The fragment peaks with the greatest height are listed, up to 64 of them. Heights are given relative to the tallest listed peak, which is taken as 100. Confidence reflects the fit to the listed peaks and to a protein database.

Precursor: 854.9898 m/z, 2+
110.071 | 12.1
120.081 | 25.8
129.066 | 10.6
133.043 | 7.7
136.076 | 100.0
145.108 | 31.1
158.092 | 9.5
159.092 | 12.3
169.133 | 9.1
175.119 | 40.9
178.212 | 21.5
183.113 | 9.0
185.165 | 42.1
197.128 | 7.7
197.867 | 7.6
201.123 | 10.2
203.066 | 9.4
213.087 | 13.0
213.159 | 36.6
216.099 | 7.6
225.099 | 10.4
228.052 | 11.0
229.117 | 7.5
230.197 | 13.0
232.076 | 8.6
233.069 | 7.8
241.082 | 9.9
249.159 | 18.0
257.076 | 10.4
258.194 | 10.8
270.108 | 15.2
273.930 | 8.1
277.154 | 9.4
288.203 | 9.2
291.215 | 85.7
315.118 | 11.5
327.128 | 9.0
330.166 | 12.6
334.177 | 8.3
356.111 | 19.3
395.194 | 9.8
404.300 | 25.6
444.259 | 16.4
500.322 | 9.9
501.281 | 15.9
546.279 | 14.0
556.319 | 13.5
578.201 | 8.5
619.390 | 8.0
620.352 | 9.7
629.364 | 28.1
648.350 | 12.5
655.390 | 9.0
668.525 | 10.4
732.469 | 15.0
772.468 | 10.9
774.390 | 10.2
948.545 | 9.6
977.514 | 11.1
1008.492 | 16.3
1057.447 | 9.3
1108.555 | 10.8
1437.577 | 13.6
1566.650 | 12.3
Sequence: (itraq4)-IGEGFLTDLSQLK(itraq4) 99%
Formula: C72[13C]6H129N17[15N]2O23
Calculated monoisotopic mass: 1707.9651 Da
Precursor error: -0.0 ppm
Matched intensity: 29%
Bond coverage: 9 of 12
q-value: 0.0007
Protein's organism: Mus musculus
Order not shown by the fragments: G2-E3, T7-D8, S10-Q11
Ion assignments: 120.081: imm F | 145.108: cleaved tag | 230.197: a1 | 258.194: b1 | 291.215: y1 | 330.166: int(LTD) | 404.300: y2 | 444.259: b3 | 501.281: b4 | 619.390: y4 | 620.352: a5 | 648.350: b5 | 732.469: y5 | 948.545: y7 | 977.514: b8

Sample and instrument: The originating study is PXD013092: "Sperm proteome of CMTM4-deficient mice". The specimen is from Mus musculus. Experimental condition: material: sperm; itraq mix: Cmtm4 knockout and wild type. For digestion, trypsin was used. The data come from Q Exactive.